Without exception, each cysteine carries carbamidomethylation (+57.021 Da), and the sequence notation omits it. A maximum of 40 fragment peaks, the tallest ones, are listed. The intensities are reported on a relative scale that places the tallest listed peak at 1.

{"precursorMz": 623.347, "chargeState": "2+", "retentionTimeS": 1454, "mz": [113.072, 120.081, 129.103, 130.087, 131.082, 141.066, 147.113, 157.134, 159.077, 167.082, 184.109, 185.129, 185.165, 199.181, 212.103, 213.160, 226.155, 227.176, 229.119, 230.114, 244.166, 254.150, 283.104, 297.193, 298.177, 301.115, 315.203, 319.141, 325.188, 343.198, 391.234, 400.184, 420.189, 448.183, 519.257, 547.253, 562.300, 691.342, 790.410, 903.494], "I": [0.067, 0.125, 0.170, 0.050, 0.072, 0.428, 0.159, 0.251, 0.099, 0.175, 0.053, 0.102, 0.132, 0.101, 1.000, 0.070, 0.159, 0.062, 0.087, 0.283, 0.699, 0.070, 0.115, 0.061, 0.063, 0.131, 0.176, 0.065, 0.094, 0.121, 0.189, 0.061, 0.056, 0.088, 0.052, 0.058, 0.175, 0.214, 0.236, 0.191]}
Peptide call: GTAILVEGNFPK
Probability correct: 99%
Mods: none
Theoretical neutral mass: 1244.6765 Da
Explained intensity: 90%
Observed mass: 1244.679 Da
Order not fixed by the main ion series: G1-T2, G8-N9
Peaks accounted for: 120.081 immonium F, 129.103 y(1)-H2O, 130.087 y(1)-NH3, 131.082 a(2), 141.066 b(2)-H2O, 147.113 y(1), 157.134 int(AI-CO), 159.077 b(2), 185.129 int(AI), 185.165 int(LV-CO), 199.181 int(IL-CO), 212.103 b(3)-H2O, 213.160 int(LV), 226.155 y(2)-H2O, 227.176 int(IL), 229.119 int(VE), 230.114 b(3), 244.166 y(2), 283.104 int(EGN-H2O), 301.115 int(EGN), 315.203 a(4), 319.141 int(GNF), 325.188 b(4)-H2O, 343.198 b(4), 391.234 y(3), 400.184 int(VEGN), 448.183 int(EGNF), 562.300 y(5), 691.342 y(6), 790.410 y(7), 903.494 y(8)

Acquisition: The protease used was trypsin. Instrument for these spectra: Q Exactive.